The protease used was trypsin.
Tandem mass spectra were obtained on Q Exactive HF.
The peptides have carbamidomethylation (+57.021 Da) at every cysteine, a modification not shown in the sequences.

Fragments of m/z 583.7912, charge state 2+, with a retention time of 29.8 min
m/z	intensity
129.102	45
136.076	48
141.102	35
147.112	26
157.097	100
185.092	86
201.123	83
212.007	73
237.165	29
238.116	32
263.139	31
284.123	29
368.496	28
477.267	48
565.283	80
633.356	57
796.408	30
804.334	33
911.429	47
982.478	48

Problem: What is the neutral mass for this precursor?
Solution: That works out to 1165.568 Da: (m/z − 1.00728) × 2.

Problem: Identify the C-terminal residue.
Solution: Lysine, i.e. K.

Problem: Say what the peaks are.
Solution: 147.112: y1, 477.267: y5, 633.356: y7, 796.408: y8, 911.429: y9, 982.478: y10, 185.092: b2, 129.102: y1-H2O, 238.116: b3-H2O, 157.097: a2, 284.123: internal PAD, 136.076: immonium Y

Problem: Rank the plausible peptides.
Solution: SPADYGVATGTK [confident]

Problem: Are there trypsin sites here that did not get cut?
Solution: No, none.

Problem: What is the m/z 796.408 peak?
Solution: Identity of m/z 796.408: y8 - the last 8 residues (YGVATGTK), charge 1+.

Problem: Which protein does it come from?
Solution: Electron transfer flavoprotein subunit beta (L292_1558, S7WC24, Acinetobacter junii), residues 203 to 214.

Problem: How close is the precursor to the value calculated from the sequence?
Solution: The m/z should be 583.7880 in theory, so the error is +5.4 ppm.